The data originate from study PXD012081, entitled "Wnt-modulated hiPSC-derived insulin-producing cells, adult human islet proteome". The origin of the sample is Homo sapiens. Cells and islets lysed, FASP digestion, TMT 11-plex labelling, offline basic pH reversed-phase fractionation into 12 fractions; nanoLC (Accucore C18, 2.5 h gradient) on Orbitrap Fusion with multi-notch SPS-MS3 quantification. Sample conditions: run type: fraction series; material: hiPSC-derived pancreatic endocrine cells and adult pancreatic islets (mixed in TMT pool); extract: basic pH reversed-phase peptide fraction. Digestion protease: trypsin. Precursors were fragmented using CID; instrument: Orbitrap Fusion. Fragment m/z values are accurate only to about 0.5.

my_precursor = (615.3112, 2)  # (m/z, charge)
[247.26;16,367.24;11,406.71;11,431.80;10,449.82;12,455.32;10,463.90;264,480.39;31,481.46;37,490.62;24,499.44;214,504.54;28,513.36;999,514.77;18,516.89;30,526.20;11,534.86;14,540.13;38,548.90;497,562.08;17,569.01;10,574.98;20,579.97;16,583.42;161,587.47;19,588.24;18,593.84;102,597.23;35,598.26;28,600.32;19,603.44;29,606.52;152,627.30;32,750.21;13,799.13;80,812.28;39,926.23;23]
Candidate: (+229.16)-HIM(+15.99)GQNVAD
Probability: 0.99
Modifications: a TMT 6/10/11-plex tag on the N-terminus and oxidation on M3 | Formula: C48[13C]4H85N14[15N]O17S | Calculated mass: 1228.6073 Da | Intensity explained: 67% | Cleavages seen: 6 of 8 | Protein: Large ribosomal subunit protein uL18 (RPL5, P46777) | Species: Homo sapiens
Peak assignments: 463.90 (b6++) | 480.39 (b2) | 513.36 (b7++) | 548.90 (b8++) | 603.44 (y6) | 606.52 (prec-H2O++) | 627.30 (b3) | 812.28 (b5) | 926.23 (b6)